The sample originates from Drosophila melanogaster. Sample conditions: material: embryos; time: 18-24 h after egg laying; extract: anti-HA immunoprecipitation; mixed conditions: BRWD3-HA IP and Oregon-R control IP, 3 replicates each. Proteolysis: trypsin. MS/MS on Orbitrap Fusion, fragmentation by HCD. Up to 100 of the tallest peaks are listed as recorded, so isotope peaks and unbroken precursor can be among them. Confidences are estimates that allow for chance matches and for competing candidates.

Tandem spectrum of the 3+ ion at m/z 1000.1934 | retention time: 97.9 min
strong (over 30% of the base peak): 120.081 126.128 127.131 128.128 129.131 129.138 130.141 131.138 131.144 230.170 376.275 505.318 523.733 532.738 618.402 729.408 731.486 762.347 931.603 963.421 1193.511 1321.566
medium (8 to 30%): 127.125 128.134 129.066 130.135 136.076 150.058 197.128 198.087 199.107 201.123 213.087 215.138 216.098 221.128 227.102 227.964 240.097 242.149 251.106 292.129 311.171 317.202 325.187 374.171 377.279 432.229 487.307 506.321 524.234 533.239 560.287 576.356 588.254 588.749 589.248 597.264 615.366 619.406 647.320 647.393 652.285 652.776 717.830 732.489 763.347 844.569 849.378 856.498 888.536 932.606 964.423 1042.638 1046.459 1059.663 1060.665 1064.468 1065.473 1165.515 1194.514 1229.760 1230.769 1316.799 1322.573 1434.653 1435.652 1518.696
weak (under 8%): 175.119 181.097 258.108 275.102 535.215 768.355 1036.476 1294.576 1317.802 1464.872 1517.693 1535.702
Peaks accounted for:
- 120.081: Imm-F
- 126.128: tag reporter
- 127.125: tag reporter
- 127.131: tag reporter
- 128.128: tag reporter
- 128.134: tag reporter
- 129.131: tag reporter
- 129.138: tag reporter
- 130.135: tag reporter
- 130.141: tag reporter
- 131.138: tag reporter
- 131.144: tag reporter
- 197.128: int. LT-18
- 198.087: int. QS-18
- 201.123: int. SL
- 215.138: int. LT
- 216.098: int. QS
- 230.170: cleaved tag
- 240.097: int. EQ-18
- 242.149: int. QL
- 258.108: int. EQ
- 292.129: int. FSG
- 317.202: b1
- 376.275: y1
- 377.279: y1 13C
- 432.229: b2
- 487.307: y2-18
- 505.318: y2
- 506.321: y2 13C
- 560.287: b3
- 618.402: y3
- 619.406: y3 13C
- 647.320: b4
- 731.486: y4
- 732.489: y4 13C
- 762.347: b5
- 763.347: b5 13C
- 844.569: y5
- 849.378: b6
- 931.603: y6
- 932.606: y6 13C
- 963.421: b7
- 964.423: b7 13C
- 1036.476: a8
- 1042.638: y7-17
- 1046.459: b8-18
- 1059.663: y7
- 1060.665: y7 13C
- 1064.468: b8
- 1065.473: b8 13C
- 1165.515: a9
- 1193.511: b9
- 1194.514: b9 13C
- 1229.760: y9
- 1230.769: y9 13C
- 1316.799: y10
- 1317.802: y10 13C
- 1321.566: b10
- 1322.573: b10 13C
- 1434.653: b11
- 1435.652: b11 13C
- 1517.693: b12-18
- 1518.696: b12-18 13C
- 1535.702: b12
ID: (+229.16)-SDQSDSNTEQLTFSGLQSLILEK(+229.16) 99%
Modifications: a TMT 6/10/11-plex tag on the N-terminus and a TMT 6/10/11-plex tag on K23 | Molecular formula: C123[13C]8H214N30[15N]2O47 | Intensity explained: 77% | Protein match: Nuclear pore complex protein Nup93-1 (Nup93-1, Q9XZ06) | Location: 417-439 | Observed mass: 2997.558 Da | Residues the ladder does not order: G15-L16